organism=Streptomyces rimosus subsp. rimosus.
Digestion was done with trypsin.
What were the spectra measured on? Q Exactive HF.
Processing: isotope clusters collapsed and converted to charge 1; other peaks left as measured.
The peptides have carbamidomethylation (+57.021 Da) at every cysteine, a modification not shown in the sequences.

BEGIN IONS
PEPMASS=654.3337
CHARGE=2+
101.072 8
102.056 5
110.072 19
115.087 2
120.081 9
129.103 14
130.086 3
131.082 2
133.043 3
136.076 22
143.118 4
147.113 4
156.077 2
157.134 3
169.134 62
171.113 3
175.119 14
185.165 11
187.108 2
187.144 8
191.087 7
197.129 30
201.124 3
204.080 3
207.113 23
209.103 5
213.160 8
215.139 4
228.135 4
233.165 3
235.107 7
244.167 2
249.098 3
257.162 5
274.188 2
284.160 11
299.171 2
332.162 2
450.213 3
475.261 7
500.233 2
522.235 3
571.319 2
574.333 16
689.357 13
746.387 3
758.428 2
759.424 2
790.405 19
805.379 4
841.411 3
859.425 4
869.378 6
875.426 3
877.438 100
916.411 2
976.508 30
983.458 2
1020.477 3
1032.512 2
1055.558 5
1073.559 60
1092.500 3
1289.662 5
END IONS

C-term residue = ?
That is arginine (R).

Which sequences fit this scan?
AYPVSTDVSNVR (confidence 99%)

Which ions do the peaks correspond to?
136.076 = imm(Y), 169.134 = int. PV-CO, 175.119 = y1, 187.108 = int. VS, 197.129 = int. PV, 207.113 = a2, 235.107 = b2, 257.162 = y2-NH3, 274.188 = y2, 284.160 = int. PVS, 332.162 = b3, 475.261 = y4, 500.233 = int. PVSTD, 574.333 = y5, 689.357 = y6, 790.405 = y7, 859.425 = y8-H2O, 877.438 = y8, 976.508 = y9, 1055.558 = y10-H2O, 1073.559 = y10

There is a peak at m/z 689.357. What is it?
That's y6 at m/z 689.357, in other words the last 6 residues (DVSNVR), charge 1+.

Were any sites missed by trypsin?
There are none.